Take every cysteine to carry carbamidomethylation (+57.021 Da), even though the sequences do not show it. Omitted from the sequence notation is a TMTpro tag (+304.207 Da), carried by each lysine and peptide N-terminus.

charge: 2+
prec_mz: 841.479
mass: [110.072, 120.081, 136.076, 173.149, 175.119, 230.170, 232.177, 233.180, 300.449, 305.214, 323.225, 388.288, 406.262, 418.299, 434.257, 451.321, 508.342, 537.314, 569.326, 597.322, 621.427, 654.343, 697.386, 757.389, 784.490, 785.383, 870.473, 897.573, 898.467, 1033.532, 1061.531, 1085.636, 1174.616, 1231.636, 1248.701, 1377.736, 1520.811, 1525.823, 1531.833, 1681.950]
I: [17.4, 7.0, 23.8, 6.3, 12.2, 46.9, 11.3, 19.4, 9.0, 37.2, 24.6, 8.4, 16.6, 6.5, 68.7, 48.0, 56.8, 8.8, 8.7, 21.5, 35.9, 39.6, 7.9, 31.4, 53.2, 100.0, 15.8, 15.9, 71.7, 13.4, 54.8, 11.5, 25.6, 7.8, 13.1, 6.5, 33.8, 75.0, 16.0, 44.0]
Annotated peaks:
| m/z | ion |
|---|---|
| 136.076 | immonium Y |
| 305.214 | whole tag |
| 406.262 | a1 |
| 434.257 | b1 |
| 451.321 | y1 |
| 508.342 | y2 |
| 569.326 | a2 |
| 597.322 | b2 |
| 621.427 | y3 |
| 654.343 | b3 |
| 757.389 | a4 |
| 784.490 | y4 |
| 785.383 | b4 |
| 870.473 | a5 |
| 897.573 | y5 |
| 898.467 | b5 |
| 1033.532 | a6 |
| 1061.531 | b6 |
| 1085.636 | y7 |
| 1174.616 | b7 |
| 1231.636 | b8 |
| 1248.701 | y8 |
| 1681.950 | prec |
Possible peptides:
  EYGMIYLGK 99%
PTMs: only the fixed ones | Formula: C66[13C]14H126N12[15N]4O20S | Backbone bonds with an ion: 8 of 8 | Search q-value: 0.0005 | From protein: Staphylococcal nuclease domain-containing protein 1 (SND1, Q7KZF4) | Precursor neutral mass: 1680.943 Da

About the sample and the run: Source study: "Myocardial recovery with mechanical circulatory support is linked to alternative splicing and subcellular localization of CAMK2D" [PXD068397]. The sample analysed here came from Homo sapiens. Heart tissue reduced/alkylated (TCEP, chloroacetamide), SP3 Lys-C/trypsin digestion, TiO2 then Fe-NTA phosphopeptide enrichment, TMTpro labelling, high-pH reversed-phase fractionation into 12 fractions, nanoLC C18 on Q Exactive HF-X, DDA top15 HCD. The protease used was trypsin. Instrument used: Q Exactive HF-X. Multiply charged fragments may be listed at their singly charged m/z, since the data were charge-deconvoluted.